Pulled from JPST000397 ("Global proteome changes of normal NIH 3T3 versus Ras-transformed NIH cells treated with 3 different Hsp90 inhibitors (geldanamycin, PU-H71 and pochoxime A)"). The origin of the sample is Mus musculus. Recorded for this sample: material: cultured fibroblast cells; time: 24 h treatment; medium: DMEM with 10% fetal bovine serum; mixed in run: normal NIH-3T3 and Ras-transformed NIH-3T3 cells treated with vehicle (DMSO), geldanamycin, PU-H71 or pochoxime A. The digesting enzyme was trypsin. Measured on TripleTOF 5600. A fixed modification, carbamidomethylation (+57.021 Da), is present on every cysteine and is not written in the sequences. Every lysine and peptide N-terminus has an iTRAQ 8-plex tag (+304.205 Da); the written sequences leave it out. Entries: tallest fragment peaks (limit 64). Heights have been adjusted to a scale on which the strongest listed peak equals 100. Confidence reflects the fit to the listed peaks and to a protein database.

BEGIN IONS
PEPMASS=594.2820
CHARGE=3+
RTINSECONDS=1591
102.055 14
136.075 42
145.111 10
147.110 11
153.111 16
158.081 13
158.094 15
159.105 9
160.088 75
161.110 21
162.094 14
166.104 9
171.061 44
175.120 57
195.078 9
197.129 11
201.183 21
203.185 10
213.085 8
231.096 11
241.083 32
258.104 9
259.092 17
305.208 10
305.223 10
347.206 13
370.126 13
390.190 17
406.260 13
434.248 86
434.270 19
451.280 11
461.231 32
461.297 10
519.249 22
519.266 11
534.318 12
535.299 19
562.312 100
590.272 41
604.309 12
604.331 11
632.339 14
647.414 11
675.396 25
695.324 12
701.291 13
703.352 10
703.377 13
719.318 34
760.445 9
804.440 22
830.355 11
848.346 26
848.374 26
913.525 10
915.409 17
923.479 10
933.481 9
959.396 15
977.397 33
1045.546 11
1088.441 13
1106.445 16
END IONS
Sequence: TECYGYALGDATR
Confidence in the match: 99%
Modifications: only the fixed ones | Chemical formula: C69[13C]7H117N20[15N]O26S | Calculated monoisotopic mass: 1779.8405 Da | Protein match: Serine/threonine-protein phosphatase 5 (Ppp5c, Q60676) | Position in protein: 75-87 | Taxon: Mus musculus | Stretches of unproven order: Y4-G5, G9-D10, A11-T12
Labelled peaks: imm. E at 102.055; imm. Y at 136.075; y1-NH3 at 158.094; y1 at 175.120; y3 at 347.206; b1 at 406.260; y5 at 519.249; b2 at 535.299; y6 at 632.339; b3 at 695.324; y7 at 703.377; b5 at 915.409